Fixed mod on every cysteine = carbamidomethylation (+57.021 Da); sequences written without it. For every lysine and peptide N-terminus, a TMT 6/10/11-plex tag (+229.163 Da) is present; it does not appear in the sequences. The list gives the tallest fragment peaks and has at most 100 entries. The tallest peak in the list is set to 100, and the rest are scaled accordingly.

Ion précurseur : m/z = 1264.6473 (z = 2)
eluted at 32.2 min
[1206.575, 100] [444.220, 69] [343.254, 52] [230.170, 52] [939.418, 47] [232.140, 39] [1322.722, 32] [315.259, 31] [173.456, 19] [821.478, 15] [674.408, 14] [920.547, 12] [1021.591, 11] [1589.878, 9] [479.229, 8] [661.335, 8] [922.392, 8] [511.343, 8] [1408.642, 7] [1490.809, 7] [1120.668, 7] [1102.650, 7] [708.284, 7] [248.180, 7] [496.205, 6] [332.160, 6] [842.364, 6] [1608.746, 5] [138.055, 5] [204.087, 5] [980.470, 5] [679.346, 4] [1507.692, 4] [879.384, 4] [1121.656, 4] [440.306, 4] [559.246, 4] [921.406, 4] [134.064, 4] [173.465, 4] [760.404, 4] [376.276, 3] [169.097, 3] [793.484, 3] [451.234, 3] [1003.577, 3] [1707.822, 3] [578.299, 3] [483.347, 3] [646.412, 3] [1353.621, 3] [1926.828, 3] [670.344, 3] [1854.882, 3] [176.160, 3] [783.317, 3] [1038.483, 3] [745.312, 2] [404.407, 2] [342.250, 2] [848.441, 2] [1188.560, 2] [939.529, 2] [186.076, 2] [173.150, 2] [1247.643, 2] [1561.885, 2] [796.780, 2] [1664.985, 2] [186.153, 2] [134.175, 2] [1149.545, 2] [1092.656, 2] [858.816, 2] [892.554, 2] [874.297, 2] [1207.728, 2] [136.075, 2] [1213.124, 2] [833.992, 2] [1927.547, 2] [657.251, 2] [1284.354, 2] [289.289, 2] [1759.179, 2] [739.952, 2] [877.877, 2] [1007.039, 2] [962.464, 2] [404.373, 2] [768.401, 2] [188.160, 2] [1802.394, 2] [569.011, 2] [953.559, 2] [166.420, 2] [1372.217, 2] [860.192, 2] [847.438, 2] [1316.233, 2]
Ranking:
1. IPAYFVTVSDPAVPPGEDPDGR (confidence 99%)
Modified residues: only the fixed ones; Formula: C112[13C]4H175N26[15N]O36; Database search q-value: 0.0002; Protein match: Valine--tRNA ligase (VARS1, P26640); Position in protein: 731-752; Precursor neutral mass: 2527.280 Da; Stretches of unproven order: S9-D10, P11-A12, G16-E17, P19-D20, G21-R22
Explained peaks:
ion	m/z
y2	232.14
y4	444.22
y5	559.25
y7	745.31
y8	842.36
y9	939.42
y10	1038.48
y12	1206.58
y14	1408.64
y15	1507.69
y16	1608.75
y17	1707.82
y18	1854.88
b1	343.25
b2	440.31
b3	511.34
b4	674.41
b5	821.48
b6	920.55
b7	1021.59
b8	1120.67
b10	1322.72
b12	1490.81
b13	1589.88
y9-18	921.41
y9-17	922.39
y12-18	1188.56
b7-18	1003.58
b8-18	1102.65
a1	315.26
a3	483.35
a4	646.41
a5	793.48
a6	892.55
a13	1561.89
internal PA	169.10
internal PAY	332.16
internal PAYF	479.23
internal PPGED	496.21
internal PAYFV	578.30
internal PAYFVT	679.35
immonium Y	136.08
whole tag	230.17

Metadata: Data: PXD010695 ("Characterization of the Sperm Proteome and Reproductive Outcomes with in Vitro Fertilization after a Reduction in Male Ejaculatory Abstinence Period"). The origin of the sample is Homo sapiens. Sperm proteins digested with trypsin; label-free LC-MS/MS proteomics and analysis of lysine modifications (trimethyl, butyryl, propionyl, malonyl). The sample: material: sperm from semen; clinical group: normal. The digesting enzyme was trypsin. Mass spectrometer Orbitrap Fusion, fragmentation HCD.